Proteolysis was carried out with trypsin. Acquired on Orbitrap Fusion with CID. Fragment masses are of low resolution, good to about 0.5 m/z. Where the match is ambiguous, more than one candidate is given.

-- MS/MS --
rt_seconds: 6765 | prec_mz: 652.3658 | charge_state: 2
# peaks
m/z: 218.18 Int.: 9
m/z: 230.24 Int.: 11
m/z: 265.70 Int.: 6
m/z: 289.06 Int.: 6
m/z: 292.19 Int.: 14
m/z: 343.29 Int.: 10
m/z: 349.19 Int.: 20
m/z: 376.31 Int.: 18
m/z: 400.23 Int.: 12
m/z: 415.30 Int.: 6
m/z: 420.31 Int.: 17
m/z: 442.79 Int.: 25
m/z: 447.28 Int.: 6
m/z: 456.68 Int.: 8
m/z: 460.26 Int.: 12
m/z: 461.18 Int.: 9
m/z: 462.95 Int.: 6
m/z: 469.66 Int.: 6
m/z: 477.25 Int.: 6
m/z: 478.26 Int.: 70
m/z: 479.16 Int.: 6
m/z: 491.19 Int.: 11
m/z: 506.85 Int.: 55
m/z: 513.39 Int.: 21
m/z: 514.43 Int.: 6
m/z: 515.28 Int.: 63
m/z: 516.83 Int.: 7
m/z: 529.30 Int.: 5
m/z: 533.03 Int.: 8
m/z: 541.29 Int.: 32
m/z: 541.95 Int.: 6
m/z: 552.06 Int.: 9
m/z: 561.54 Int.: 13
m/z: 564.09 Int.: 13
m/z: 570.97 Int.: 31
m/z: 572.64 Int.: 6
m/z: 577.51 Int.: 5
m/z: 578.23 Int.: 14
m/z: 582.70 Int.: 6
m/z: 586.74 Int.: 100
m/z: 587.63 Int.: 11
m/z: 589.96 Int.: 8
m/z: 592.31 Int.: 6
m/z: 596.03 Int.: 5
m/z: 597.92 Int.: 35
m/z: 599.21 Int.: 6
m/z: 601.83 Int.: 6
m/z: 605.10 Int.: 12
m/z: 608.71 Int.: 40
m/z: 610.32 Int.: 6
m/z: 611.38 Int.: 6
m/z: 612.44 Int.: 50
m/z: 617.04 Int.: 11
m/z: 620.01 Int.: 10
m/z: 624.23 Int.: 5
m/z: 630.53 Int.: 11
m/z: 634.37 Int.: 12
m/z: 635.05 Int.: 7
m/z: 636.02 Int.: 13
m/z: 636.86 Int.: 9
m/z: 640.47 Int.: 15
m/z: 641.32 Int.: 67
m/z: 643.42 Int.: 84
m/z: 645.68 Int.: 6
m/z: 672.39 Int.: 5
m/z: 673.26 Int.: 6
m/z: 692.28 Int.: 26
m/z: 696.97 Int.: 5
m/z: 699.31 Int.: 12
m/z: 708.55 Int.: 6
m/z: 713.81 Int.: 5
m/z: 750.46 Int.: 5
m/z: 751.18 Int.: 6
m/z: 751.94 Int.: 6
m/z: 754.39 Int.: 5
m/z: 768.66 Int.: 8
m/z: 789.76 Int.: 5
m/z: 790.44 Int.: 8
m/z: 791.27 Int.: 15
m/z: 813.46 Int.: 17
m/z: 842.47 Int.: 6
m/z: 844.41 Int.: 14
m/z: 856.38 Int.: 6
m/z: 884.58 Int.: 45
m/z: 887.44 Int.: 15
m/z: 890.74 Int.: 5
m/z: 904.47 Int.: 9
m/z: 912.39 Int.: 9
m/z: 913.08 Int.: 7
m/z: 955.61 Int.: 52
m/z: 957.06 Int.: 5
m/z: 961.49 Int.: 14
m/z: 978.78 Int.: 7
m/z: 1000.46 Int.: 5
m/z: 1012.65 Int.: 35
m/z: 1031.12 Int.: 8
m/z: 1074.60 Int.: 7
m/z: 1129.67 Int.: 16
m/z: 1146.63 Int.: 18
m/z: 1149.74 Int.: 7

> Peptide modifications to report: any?
Yes (a TMT 6/10/11-plex tag on the N-terminus and carbamidomethylation on C10).

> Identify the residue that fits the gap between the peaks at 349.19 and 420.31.
Observed difference: 71.12. Matching residue: alanine (A). Residue mass: 71.04.

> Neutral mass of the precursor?
It comes to 1302.717 Da, via (m/z − 1.00728) × 2.

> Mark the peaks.
292.19 (y2 +C[Carbamidomethyl]L), 349.19 (y3 +G), 420.31 (y4 +A), 491.19 (y5 +A), 692.28 (y7 +SN), 791.27 (y8 +V), 904.47 (y9 +I), 400.23 (b2 +[TMT6plex]-AV), 513.39 (b3 +I), 612.44 (b4 +V), 813.46 (b6 +SN), 884.58 (b7 +A), 955.61 (b8 +A), 1012.65 (b9 +G), 887.44 (y9-NH3), 643.42 (p-H2O(2+)), 514.43 (b3+i)

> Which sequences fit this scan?
[TMT6plex]-AVIVSNAAGC[Carbamidomethyl]L, 99%

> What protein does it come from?
Purine nucleoside phosphorylase (PAPYR_1748, A0ABQ8UR69), residues 115 to 125.

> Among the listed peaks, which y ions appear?
y2, y3, y4, y5, y7, y8 and y9.

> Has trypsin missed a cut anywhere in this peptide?
Count: 0.